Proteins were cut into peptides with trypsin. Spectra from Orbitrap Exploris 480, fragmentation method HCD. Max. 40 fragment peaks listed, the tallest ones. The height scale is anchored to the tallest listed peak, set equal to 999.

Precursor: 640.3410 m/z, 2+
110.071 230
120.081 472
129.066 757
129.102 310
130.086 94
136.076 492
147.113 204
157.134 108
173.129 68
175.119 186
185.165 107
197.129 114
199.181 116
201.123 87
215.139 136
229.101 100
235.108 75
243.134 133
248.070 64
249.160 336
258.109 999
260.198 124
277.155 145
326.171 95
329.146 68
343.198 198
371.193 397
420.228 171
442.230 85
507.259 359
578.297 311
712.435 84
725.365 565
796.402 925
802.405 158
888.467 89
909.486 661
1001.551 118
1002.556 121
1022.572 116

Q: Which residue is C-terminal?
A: Lysine [K].

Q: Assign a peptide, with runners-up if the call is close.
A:
- GAEIIAFASC[+57.0215]IK | 99%

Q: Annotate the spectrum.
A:
120.08: imm F
129.07: b2
129.10: y1-H2O
130.09: y1-NH3
147.11: y1
215.14: int EI-CO
243.13: int EI
248.07: int SC[+57.0215]
258.11: b3
260.20: y2
343.20: a4
371.19: b4
420.23: y3
507.26: y4
578.30: y5
725.37: y6
796.40: y7
909.49: y8
1022.57: y9

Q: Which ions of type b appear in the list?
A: b2, b3 and b4.

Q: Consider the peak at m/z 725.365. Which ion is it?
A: m/z 725.365, ion y6, the last 6 residues (FASCIK), charge 1+.

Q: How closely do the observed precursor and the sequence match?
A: Compared with the calculated m/z (640.3394), the error amounts to +2.5 ppm.